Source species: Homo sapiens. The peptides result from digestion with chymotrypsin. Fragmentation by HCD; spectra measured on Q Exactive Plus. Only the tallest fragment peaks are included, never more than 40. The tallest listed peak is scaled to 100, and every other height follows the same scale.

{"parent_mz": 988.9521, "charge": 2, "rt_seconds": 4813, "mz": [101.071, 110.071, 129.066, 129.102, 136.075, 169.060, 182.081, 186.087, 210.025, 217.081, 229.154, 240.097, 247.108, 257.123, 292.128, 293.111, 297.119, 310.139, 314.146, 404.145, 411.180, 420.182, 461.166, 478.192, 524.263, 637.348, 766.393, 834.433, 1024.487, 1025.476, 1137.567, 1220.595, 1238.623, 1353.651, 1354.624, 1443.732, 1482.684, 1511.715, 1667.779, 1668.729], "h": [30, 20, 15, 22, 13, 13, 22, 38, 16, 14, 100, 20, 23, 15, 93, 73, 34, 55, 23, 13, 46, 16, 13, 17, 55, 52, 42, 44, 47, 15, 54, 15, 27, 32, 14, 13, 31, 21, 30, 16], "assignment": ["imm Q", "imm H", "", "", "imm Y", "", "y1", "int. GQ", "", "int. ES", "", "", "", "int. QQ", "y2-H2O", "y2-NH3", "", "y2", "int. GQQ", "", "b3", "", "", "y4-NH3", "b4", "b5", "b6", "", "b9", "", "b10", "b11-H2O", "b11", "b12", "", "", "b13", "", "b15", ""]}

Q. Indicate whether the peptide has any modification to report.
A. Yes. The peptide carries the following: carbamidomethylation on C1.

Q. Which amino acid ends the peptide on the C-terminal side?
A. Tyrosine, Y.

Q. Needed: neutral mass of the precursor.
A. Computed: 1975.890 Da. Method: (m/z − 1.00728) × 2.

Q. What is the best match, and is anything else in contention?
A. C(cam)LHLIESGNLTDEGQQY
Reliability: near certain, 99%

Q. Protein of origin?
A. Superkiller complex protein 3 (SKIC3, Q6PGP7), residues 244 to 260.

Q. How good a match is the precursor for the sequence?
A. Taking 988.9546 as the calculated m/z, the error equals -2.5 ppm.